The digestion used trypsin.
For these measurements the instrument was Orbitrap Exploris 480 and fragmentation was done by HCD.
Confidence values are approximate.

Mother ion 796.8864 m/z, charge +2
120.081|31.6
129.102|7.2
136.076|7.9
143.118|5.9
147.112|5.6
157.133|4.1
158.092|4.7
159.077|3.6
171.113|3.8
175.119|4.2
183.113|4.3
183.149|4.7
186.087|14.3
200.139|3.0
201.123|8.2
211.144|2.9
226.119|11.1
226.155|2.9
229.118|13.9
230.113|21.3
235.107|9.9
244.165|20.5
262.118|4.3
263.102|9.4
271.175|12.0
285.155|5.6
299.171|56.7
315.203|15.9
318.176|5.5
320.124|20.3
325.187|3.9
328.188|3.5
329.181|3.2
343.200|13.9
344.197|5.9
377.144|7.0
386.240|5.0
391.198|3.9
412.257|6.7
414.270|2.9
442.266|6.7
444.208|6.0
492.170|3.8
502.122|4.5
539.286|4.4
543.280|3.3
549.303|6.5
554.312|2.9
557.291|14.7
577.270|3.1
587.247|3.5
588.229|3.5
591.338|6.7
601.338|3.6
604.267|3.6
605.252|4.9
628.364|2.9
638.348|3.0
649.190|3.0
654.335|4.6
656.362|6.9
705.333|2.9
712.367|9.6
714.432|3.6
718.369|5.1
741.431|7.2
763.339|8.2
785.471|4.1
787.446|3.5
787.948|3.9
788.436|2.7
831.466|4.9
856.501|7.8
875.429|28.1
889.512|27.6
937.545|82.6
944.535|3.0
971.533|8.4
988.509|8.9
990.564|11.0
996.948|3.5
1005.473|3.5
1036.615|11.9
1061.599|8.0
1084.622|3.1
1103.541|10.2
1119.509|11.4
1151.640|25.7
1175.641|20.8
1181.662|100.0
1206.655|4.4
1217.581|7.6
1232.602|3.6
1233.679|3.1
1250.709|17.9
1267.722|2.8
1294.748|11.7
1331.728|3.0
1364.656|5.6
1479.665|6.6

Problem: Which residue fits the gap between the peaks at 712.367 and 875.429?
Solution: The gap comes to 163.062. The residue that fits is tyrosine (Y), residue mass 163.063.

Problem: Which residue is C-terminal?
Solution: K, that is, lysine.

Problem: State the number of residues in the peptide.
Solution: The peptide is 13 residues long.

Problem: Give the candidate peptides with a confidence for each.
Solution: IDFNDIYYYAAPK
Match probability: 99%
Next best: -

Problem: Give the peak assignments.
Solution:
mz,ion
120.081,Imm-F
875.429,y(7)
244.165,y(2)
315.203,y(3)
229.118,b(2)
1103.541,y(9)
712.367,y(6)
988.509,y(8)
201.123,a(2)
136.076,Imm-Y
1217.581,y(10)
129.102,y(1)-H2O
377.144,internal DFN
1479.665,y(12)
549.303,y(5)
1364.656,y(11)
147.112,y(1)
386.240,y(4)
605.252,b(5)
492.170,internal DFND
587.247,b(5)-H2O
588.229,b(5)-NH3
226.155,y(2)-H2O
Likely interfering peptide: TGAIVDVPVGPELLGR [z=2] - b(2) 159.077, y(1) 175.119, b(3) 230.113, b(4) 343.200, b(5) 442.266, b(6) 557.291, b(7) 656.362, y(9) 937.545, y(10) 1036.615, y(11) 1151.640, y(12) 1250.709